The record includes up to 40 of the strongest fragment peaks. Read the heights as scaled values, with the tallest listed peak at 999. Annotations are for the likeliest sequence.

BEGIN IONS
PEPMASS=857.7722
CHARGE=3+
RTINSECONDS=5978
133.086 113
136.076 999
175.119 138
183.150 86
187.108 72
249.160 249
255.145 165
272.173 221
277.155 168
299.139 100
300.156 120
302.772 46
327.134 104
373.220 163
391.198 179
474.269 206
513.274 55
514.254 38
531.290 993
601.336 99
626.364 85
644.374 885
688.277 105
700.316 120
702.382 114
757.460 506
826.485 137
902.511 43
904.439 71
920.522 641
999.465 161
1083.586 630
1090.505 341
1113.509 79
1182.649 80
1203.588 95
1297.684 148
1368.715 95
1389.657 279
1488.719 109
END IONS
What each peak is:
m/z 136.076: imm. Y
m/z 531.290: y5
m/z 644.374: y6
m/z 920.522: y8
m/z 1083.586: y9
m/z 757.460: y7
m/z 1090.505: b10
m/z 1389.657: b13
m/z 249.160: a2
m/z 272.173: y2
m/z 474.269: y4
m/z 391.198: b3
m/z 277.155: b2
m/z 255.145: y2-NH3
m/z 373.220: y3
m/z 1297.684: y11
m/z 175.119: y1
m/z 300.156: int GEI
m/z 702.382: b6
m/z 1488.719: b14
m/z 327.134: int YY
m/z 299.139: int YY-CO
m/z 601.336: b5
m/z 1203.588: b11
m/z 1368.715: y12
m/z 626.364: y6-H2O
m/z 1182.649: y10
m/z 904.439: b8
m/z 513.274: y5-H2O
m/z 902.511: y8-H2O
m/z 514.254: int PLTSD
Call: YLNPLTSDGEIADVYYIIGTTPR
Probability: 0.99
Mods: none
Monoisotopic mass: 2570.2904 Da
Precursor error: +1.7 ppm
Share of listed intensity explained: 90%
Cleavages seen: 18 of 22
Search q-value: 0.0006
Order taken from the database: Y1-L2, P4-L5, S7-D8, G9-E10

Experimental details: Enzymatic digestion was performed using trypsin. The measurements were made on Q Exactive.